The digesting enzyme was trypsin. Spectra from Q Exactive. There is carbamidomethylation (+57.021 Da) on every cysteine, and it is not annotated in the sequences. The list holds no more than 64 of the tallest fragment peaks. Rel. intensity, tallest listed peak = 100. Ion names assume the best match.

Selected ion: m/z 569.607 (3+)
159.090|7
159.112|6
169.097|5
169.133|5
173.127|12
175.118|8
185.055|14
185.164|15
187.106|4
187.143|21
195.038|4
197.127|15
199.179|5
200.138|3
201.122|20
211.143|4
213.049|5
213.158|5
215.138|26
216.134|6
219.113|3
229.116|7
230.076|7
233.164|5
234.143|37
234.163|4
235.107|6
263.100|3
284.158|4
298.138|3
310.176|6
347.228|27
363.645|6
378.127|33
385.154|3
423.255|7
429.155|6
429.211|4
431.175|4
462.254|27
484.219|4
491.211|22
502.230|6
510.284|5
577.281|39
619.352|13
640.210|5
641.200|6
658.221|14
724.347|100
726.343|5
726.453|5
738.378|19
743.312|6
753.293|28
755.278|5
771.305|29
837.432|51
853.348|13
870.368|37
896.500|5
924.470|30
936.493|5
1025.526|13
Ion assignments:
mz,ion
173.127,internal LS-CO
185.164,internal LV-CO
201.122,internal LS
213.049,b_2-NH3+
213.158,internal LV
216.134,y_2-H2O+
229.116,internal DL
230.076,b_2+
234.143,y_2+
235.107,internal FD-CO
263.100,internal FD
347.228,y_3+
378.127,internal FDD
429.155,internal GM(+15.99)H(+15.99)A
431.175,internal DDLS
462.254,y_4+
491.211,internal IFDD
577.281,y_5+
640.210,b_6-H2O+
641.200,b_6-NH3+
658.221,b_6+
724.347,y_6+
743.312,a_7+
753.293,b_7-H2O+
771.305,b_7+
837.432,y_7+
853.348,b_8-NH3+
870.368,b_8+
936.493,y_8+
Likeliest peptide: DNGM(+15.99)H(+15.99)ALVIFDDLSK
Estimated confidence: moderate, 70%